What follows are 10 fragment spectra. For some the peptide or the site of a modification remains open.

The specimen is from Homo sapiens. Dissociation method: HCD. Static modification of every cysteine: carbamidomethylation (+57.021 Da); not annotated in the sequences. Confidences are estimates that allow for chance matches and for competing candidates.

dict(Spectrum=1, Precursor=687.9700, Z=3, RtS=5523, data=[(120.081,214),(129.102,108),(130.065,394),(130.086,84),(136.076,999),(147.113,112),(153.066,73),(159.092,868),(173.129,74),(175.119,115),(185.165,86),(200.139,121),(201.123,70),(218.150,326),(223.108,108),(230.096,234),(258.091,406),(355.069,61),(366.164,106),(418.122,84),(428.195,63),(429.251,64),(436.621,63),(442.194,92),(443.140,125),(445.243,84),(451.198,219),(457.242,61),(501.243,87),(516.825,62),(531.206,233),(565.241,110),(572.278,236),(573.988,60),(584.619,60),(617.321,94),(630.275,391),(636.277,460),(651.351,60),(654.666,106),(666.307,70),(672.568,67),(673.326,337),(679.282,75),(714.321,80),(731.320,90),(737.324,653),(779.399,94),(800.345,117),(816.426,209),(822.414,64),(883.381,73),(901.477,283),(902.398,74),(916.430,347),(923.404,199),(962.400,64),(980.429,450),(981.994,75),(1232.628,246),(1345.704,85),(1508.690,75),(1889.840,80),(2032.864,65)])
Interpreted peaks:
175.119 → y1 +R
451.198 → y3 +M(ox)E
565.241 → y4 +N
636.277 → y5 +A
737.324 → y6 +T
923.404 → y7 +W
980.429 → y8 +G
258.091 → b2 +PC
418.122 → b3 +C
531.206 → b4 +I
630.275 → b5 +V
731.320 → b6 +T
501.243 → y4-CH4SO
572.278 → y5-CH4SO
673.326 → y6-CH4SO
916.430 → y8-CH4SO
800.345 → b7-H2O
230.096 → a2
173.129 → internal-VT-CO
201.123 → internal-VT
136.076 → imm(Y)
159.092 → imm(W)
First choice: PCCIVTSTYGWTANM(ox)ER, near certain
Intensity explained: 60%

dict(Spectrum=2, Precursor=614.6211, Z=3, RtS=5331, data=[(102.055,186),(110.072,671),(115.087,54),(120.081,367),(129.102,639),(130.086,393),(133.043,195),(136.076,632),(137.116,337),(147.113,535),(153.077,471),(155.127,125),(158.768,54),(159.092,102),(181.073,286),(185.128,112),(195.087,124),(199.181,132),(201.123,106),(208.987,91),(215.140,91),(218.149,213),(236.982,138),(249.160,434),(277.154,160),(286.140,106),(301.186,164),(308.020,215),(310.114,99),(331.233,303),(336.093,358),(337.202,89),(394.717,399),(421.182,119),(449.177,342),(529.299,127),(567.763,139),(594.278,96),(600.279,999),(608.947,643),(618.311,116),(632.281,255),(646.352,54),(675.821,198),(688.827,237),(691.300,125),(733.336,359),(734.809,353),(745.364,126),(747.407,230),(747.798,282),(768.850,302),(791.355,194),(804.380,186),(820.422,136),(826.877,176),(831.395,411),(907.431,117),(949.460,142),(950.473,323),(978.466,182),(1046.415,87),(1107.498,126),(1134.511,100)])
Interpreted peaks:
147.113 → y1 +K
218.149 → y2 +A
331.233 → y3 +L
337.202 → y6^2 +RAD
394.717 → y7^2 +D
1134.511 → y10 +CAD
567.763 → y10^2
632.281 → y11^2 +E
688.827 → y12^2 +L
745.364 → y13^2 +L
831.395 → y15^2 +GD
181.073 → b1 +(carb)-H
129.102 → y1-H2O
130.086 → y1-NH3
201.123 → y2-NH3
747.798 → b13-NH3^2
153.077 → a1
608.947 → precursor-NH3^3
286.140 → internal-GDL
102.055 → imm(E)
110.072 → imm(H)
133.043 → imm(C(cam))
First choice: (carb)-HGDLLECADDRADLAK, near certain
Intensity explained: 43% | From protein: Albumin (ALB, P02768) | Taxon: Homo sapiens

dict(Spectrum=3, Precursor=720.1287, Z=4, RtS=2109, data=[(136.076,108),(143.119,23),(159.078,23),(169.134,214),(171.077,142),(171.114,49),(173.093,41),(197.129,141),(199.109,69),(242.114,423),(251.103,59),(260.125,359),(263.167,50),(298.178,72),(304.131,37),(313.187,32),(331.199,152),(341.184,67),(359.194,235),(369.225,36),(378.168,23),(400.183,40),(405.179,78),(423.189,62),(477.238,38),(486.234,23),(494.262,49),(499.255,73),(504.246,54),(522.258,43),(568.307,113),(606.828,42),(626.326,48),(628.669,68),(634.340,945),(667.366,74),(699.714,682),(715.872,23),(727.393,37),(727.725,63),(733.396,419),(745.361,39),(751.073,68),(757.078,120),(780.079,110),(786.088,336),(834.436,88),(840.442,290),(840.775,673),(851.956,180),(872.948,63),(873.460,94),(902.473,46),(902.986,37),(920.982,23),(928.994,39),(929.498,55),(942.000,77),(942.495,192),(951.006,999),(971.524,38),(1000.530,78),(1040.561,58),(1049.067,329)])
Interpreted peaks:
369.225 → y3 +PPR
263.167 → y4^2 +R
851.956 → y15^2
568.307 → y15^3
902.473 → y16^2 +T
951.006 → y17^2 +P
634.340 → y17^3
667.366 → y18^3 +V
1049.067 → y19^2 +P
699.714 → y19^3
733.396 → y20^3 +T
757.078 → y21^3 +A
786.088 → y22^3 +S
840.442 → y23^3 +Y
873.460 → y24^3 +V
260.125 → b3 +STA
359.194 → b4 +V
522.258 → b5 +Y
942.000 → y17-H2O^2
942.495 → y17-NH3^2
1040.561 → y19-NH3^2
171.077 → b2-H2O
242.114 → b3-H2O
341.184 → b4-H2O
504.246 → b5-H2O
331.199 → a4
494.262 → a5
715.872 → precursor-NH3^4
143.119 → internal-AV-CO
159.078 → internal-SA
169.134 → internal-PV-CO
171.114 → internal-AV
173.093 → internal-TA
197.129 → internal-PV
199.109 → internal-TP
251.103 → internal-YS
298.178 → internal-TPV
423.189 → internal-YSAT
136.076 → imm(Y)
840.775 → y23^3+i
First choice: STAVYSATPVPTPSLPERTPGNERPPR, very likely
Intensity explained: 87% | From protein: Small ribosomal subunit protein mS35 (MRPS35, P82673) | Taxon: Homo sapiens

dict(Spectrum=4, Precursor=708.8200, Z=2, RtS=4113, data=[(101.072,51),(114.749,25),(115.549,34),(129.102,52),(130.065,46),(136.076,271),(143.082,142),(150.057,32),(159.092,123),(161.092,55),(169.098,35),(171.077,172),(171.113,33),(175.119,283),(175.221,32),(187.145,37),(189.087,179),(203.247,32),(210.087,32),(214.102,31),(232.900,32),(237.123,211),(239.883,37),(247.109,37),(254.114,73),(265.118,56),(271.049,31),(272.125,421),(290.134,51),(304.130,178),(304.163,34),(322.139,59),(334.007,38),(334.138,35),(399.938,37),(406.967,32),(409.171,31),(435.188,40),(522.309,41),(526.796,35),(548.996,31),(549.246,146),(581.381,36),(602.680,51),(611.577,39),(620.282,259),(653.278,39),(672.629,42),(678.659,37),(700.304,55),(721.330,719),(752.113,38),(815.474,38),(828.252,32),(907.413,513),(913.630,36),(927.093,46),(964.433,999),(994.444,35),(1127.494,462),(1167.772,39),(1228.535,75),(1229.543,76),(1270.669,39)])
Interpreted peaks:
175.119 → y1 +R
304.163 → y2 +E
549.246 → y4 +NM
620.282 → y5 +A
721.330 → y6 +T
907.413 → y7 +W
964.433 → y8 +G
1127.494 → y9 +Y
1228.535 → y10 +T
189.087 → b2 +TS
290.134 → b3 +T
171.077 → b2-H2O
272.125 → b3-H2O
435.188 → b4-H2O
161.092 → a2
700.304 → precursor-NH3^2
237.123 → internal-TY-CO
247.109 → internal-TY-H2O
265.118 → internal-TY
304.130 → internal-TYG-H2O
322.139 → internal-TYG
409.171 → internal-STYG
136.076 → imm(Y)
159.092 → imm(W)
1229.543 → y10+i
First choice: TSTYGWTANMER, very likely
Intensity explained: 78%

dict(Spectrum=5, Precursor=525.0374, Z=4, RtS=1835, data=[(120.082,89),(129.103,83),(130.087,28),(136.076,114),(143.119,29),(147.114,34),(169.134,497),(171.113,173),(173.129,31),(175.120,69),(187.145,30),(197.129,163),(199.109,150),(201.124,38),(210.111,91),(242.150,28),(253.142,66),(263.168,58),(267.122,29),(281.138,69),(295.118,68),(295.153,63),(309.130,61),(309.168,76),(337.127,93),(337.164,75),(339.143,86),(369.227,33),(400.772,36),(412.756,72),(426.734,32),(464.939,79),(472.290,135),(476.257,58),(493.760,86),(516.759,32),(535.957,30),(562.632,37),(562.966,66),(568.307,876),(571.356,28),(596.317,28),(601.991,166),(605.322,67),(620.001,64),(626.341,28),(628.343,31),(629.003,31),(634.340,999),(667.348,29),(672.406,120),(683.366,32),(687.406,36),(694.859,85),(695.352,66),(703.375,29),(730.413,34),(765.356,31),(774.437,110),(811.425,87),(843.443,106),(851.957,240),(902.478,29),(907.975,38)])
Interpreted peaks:
175.120 → y1 +R
369.227 → y3 +PP
263.168 → y4^2 +R
703.375 → y12^2
535.957 → y14^3 +SL
851.957 → y15^2 +P
568.307 → y15^3
902.478 → y16^2 +T
601.991 → y16^3
634.340 → y17^3 +P
197.129 → b2 +PV
694.859 → y12-NH3^2
843.443 → y15-NH3^2
628.343 → b12-NH3^2
169.134 → a2
171.113 → internal-PT-CO
173.129 → internal-SL-CO
199.109 → internal-PT
201.124 → internal-SL
First choice: PVPTPSLPERTPGNERPPR, near certain
Intensity explained: 59% | From protein: Small ribosomal subunit protein mS35 (MRPS35, P82673) | Taxon: Homo sapiens

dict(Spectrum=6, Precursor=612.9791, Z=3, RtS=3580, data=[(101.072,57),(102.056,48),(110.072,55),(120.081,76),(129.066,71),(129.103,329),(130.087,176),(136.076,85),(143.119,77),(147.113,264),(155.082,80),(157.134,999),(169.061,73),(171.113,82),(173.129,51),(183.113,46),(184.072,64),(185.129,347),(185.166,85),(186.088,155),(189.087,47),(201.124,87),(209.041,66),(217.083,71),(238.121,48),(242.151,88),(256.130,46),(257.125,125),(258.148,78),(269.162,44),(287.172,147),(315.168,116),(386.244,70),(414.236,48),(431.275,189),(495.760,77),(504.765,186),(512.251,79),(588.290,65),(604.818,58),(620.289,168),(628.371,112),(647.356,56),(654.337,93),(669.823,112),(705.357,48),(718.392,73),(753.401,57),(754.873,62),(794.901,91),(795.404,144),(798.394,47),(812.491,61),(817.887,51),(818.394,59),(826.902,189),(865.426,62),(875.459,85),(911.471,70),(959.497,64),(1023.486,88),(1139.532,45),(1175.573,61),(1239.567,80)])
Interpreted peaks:
147.113 → y1 +K
431.275 → y3 +QR
647.356 → y5 +TD
718.392 → y6 +A
865.426 → y7 +M(ox)
1023.486 → y9 +GT
512.251 → y9^2
1239.567 → y11 +TD
620.289 → y11^2
669.823 → y12^2 +V
754.873 → y14^2 +GL
798.394 → y15^2 +S
826.902 → y16^2 +G
185.129 → b2 +AL
242.151 → b3 +G
129.103 → y1-H2O
130.087 → y1-NH3
959.497 → y9-CH4SO
1175.573 → y11-CH4SO
588.290 → y11-CH4SO^2
794.901 → y16-CH4SO^2
818.394 → y16-NH3^2
157.134 → a2
143.119 → internal-LG-CO
171.113 → internal-LG
173.129 → internal-VT-CO
183.113 → internal-VT-H2O
189.087 → internal-TD-CO
201.124 → internal-VT
217.083 → internal-TD
258.148 → internal-LGS
315.168 → internal-LGSG
101.072 → imm(Q)
795.404 → y16-CH4SO^2+i
First choice: ALGSGLVTDGTM(ox)ATDQRK, near certain
Intensity explained: 66% | From protein: D-2-hydroxyglutarate dehydrogenase, mitochondrial (D2HGDH, Q8N465) | Taxon: Homo sapiens

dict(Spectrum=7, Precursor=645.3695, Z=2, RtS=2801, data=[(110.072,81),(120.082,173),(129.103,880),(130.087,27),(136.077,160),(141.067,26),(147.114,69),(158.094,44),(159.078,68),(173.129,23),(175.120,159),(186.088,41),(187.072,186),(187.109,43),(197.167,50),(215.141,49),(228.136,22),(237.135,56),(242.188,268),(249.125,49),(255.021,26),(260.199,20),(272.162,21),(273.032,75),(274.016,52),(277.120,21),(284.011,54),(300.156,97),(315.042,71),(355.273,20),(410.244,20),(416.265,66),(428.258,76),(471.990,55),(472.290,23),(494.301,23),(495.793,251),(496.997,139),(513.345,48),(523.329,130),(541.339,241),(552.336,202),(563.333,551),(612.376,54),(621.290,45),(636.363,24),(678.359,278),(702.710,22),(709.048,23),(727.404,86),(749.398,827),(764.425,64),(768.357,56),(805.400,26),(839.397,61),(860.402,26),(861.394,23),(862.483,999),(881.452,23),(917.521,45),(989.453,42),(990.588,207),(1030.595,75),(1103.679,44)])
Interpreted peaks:
175.120 → y1 +R
416.265 → y4 +GLA
563.333 → y5 +F
678.359 → y6 +D
749.398 → y7 +A
862.483 → y8 +L
990.588 → y9 +K
495.793 → y9^2
552.336 → y10^2 +L
187.072 → b2 +GE
300.156 → b3 +L
428.258 → b4 +K
541.339 → b5 +L
612.376 → b6 +A
727.404 → b7 +D
158.094 → y1-NH3
410.244 → b4-H2O
523.329 → b5-H2O
159.078 → a2
272.162 → a3
513.345 → a5
636.363 → precursor-H2O^2
242.188 → internal-LK
355.273 → internal-LKL
120.082 → imm(F)
First choice: GELKLADFGLAR, likely or GQ(deam)IKLADFGLAR, long shot
The evidence is split between these peptides.

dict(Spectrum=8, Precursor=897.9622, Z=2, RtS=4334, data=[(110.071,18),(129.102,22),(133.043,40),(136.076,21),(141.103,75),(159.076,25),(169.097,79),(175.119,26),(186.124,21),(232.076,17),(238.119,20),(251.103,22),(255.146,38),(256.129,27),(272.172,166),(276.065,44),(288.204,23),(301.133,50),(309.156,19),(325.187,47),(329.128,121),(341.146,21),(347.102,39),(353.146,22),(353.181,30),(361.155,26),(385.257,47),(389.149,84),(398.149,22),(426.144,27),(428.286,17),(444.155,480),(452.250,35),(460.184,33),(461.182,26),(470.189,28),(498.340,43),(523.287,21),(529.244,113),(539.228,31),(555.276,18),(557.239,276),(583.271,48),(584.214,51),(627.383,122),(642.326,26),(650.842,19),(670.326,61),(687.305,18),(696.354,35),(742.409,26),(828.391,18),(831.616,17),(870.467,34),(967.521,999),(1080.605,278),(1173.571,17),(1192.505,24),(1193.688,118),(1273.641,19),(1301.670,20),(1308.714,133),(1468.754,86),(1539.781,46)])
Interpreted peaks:
175.119 → y1 +R
272.172 → y2 +P
385.257 → y3 +I
498.340 → y4 +I
627.383 → y5 +E
742.409 → y6 +D
870.467 → y7 +Q
967.521 → y8 +P
1080.605 → y9 +I
1193.688 → y10 +I
1308.714 → y11 +D
1468.754 → y12 +C
1539.781 → y13 +A
159.076 → b2 +SA
256.129 → b3 +P
828.391 → b8
255.146 → y2-NH3
238.119 → b3-H2O
309.156 → b4-H2O
584.214 → b6-H2O
141.103 → internal-AP-CO
169.097 → internal-AP
232.076 → internal-AC
276.065 → internal-CD
329.128 → internal-PAC
341.146 → internal-PQD
347.102 → internal-ACD
389.149 → internal-CDI
444.155 → internal-PACD
460.184 → internal-ACDI
470.189 → internal-PQDE
557.239 → internal-PACDI
583.271 → internal-PQDEI
670.326 → internal-PACDII
696.354 → internal-PQDEII
133.043 → imm(C(cam))
First choice: SAPACDIIPQDEIIPR, very likely
Intensity explained: 83% | From protein: Carbohydrate sulfotransferase 4 (CHST4, Q8NCG5) | Taxon: Homo sapiens

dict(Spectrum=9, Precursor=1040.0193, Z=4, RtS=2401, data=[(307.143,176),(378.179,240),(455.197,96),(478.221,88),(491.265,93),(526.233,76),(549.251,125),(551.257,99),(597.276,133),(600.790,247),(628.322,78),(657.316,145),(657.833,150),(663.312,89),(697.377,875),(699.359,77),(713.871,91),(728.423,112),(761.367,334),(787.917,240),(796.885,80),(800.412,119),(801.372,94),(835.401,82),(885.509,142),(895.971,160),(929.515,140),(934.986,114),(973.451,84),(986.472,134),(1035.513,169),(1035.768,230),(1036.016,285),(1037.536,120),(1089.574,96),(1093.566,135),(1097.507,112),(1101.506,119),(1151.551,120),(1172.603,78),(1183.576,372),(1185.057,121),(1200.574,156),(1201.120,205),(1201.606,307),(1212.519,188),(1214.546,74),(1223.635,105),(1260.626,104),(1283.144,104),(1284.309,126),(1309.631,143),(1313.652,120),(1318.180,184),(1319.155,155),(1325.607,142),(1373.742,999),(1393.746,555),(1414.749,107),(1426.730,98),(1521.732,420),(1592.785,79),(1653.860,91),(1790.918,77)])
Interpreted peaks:
307.143 → y2 +CK
378.179 → y3 +A
491.265 → y4 +I
628.322 → y5 +H
699.359 → y6 +A
800.412 → y7 +T
1097.507 → y9 +CH
549.251 → y9^2
1212.519 → y10 +D
1325.607 → y11 +L
663.312 → y11^2
1521.732 → y13 +PV
761.367 → y13^2
1592.785 → y14 +A
796.885 → y14^2
1183.576 → y22^2
455.197 → b4
526.233 → b5 +A
597.276 → b6 +A
801.372 → b8 +GF
973.451 → b10 +TA
1101.506 → b11 +Q
1200.574 → b12 +V
1313.652 → b13 +I
1426.730 → b14 +I
1653.860 → b16 +LN
1790.918 → b17 +H
895.971 → b17^2
1093.566 → b21^2
1172.603 → b23^2 +SA
1201.120 → b24^2 +G
1318.180 → b26^2 +YA
1035.513 → precursor-NH3^4
1035.768 → precursor-NH3^4+i
1036.016 → precursor-NH3^4+2i
First choice: PPMEAAGFTAQVIILNHPGQISAGYAPVLDCHTAHIACK picked at isotope +1, very likely
Intensity explained: 47% | From protein: Elongation factor 1-alpha 1 (EEF1A1, P68104) | Taxon: Homo sapiens

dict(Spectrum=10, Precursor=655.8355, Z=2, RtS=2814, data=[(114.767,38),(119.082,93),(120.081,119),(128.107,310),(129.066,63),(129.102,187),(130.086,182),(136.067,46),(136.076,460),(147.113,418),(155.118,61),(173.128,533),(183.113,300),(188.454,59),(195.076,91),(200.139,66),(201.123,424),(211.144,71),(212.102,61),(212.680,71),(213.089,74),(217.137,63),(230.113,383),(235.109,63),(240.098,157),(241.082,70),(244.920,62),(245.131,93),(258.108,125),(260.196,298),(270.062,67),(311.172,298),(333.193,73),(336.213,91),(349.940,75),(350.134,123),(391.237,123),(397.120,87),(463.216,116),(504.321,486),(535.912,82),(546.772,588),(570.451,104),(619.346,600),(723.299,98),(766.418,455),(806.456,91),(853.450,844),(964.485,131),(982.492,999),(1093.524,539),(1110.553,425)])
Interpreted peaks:
147.113 → y1 +K
260.196 → y2 +I
391.237 → y3 +M
504.321 → y4 +L
619.346 → y5 +D
766.418 → y6 +F
853.450 → y7 +S
982.492 → y8 +E
1110.553 → y9 +Q
201.123 → b2 +VT
129.102 → y1-H2O
130.086 → y1-NH3
964.485 → y8-H2O
1093.524 → y9-NH3
546.772 → y9-H2O^2
183.113 → b2-H2O
311.172 → b3-H2O
173.128 → a2
212.102 → internal-TQ-H2O
217.137 → internal-LM-CO
230.113 → internal-TQ
235.109 → internal-SF
240.098 → internal-QE-H2O
245.131 → internal-LM
258.108 → internal-QE
350.134 → internal-SFD
463.216 → internal-SFDL
120.081 → imm(F)
First choice: VTQESFDLMIK, near certain
Intensity explained: 79% | From protein: Geminin (GMNN, O75496) | Taxon: Homo sapiens